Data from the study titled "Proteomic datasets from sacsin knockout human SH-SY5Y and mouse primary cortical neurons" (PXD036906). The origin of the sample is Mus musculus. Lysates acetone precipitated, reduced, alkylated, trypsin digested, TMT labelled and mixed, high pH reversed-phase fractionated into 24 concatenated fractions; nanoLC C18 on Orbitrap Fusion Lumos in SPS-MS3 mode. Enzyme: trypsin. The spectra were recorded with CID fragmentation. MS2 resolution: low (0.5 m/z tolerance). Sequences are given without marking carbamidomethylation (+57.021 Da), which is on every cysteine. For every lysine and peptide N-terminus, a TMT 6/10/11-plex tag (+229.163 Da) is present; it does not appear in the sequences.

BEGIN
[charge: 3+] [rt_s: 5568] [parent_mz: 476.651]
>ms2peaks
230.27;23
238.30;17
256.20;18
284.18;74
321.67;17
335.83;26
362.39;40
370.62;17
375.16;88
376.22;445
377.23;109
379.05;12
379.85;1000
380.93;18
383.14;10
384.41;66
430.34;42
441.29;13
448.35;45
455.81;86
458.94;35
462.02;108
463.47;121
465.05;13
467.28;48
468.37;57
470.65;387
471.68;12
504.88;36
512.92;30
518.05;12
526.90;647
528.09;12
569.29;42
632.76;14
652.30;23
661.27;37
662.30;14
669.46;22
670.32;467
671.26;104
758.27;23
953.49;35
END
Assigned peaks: 376.22 is y1+ | 661.27 is y3+ | 758.27 is y4+ | 379.85 is y4++ | 430.34 is y5++ | 569.29 is b3+ | 670.32 is b4+ | 335.83 is b4++ | 384.41 is b5++ | 953.49 is b6+ | 526.90 is b7++ | 652.30 is b4-H2O+ | 375.16 is b5-H2O++ | 468.37 is b6-H2O++ | 470.65 is prec-H2O+++ | 377.23 is y1+ isotope | 662.30 is y3+ isotope | 671.26 is b4+ isotope
Leading candidate: LLLTPWVK - 99%
Modified residues: only the fixed ones
Formula: C65[13C]8H120N12[15N]2O14
Intensity explained: 81%
Protein match: Eukaryotic translation initiation factor 3 subunit A (Eif3a, P23116)
Residues: 144-151
Organism: Mus musculus
Measured neutral mass: 1426.931 Da